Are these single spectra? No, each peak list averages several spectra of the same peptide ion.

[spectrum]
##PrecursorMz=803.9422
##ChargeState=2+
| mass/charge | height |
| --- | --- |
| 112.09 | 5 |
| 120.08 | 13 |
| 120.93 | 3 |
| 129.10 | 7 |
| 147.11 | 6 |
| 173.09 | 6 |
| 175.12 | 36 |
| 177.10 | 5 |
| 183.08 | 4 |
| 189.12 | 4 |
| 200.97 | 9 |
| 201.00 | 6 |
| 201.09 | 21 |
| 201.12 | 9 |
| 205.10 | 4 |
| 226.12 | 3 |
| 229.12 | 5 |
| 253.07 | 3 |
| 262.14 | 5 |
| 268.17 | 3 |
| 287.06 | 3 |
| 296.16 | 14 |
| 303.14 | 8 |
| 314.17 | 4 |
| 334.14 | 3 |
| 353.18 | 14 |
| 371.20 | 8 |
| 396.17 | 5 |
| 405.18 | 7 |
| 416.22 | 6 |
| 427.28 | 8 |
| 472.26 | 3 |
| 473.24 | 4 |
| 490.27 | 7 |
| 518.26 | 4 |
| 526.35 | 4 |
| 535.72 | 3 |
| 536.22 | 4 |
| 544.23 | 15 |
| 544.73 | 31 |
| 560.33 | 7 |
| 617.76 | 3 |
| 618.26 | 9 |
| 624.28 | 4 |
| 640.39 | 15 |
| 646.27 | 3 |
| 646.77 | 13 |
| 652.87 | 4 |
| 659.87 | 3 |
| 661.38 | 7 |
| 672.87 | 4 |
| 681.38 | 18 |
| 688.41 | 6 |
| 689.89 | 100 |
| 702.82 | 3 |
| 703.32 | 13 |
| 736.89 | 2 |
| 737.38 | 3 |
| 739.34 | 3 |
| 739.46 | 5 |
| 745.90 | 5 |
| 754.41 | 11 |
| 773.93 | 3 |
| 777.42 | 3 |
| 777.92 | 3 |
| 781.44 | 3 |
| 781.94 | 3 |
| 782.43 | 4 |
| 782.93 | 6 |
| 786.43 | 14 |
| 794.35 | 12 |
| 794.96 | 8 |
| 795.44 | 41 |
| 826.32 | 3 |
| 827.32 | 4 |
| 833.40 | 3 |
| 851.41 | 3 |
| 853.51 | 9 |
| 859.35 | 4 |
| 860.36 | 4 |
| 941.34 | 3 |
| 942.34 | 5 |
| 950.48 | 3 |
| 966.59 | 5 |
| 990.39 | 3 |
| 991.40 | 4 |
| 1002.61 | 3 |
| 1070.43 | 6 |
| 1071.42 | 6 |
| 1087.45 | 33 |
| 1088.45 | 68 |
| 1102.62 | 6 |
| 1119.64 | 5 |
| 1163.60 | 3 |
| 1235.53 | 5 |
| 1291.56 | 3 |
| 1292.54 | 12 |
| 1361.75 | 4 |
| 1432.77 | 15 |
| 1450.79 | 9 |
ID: V(ox)EGGQHLNVNVLRR
Assignment confidence: 90%
PTMs: oxidation on V1
Formula: C67H115N25O21
Monoisotopic mass: 1605.8699 Da
Bond coverage: 6 of 13
Protein: Autonomous glycyl radical cofactor (grcA, P68066)
Position in protein: 67-80
Protein's organism: Escherichia coli
Stretches of unproven order: V1-H6, N10-V11, L12-R13
Peak annotations: 112.09 [immonium R-NH3], 175.12 [y1+], 427.28 [y3-NH3+], 526.35 [y4-NH3+], 624.28 [b6+], 640.39 [y5-NH3+], 737.38 [b7+], 739.46 [y6-NH3+], 794.96 [parent-H2O++], 795.44 [parent-NH3++], 833.40 [b8-H2O+], 851.41 [b8+], 853.51 [y7-NH3+], 950.48 [b9+], 966.59 [y8-NH3+], 1163.60 [b11+], 1432.77 [b13+]

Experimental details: The sample is from Escherichia coli. Fragmentation type: HCD.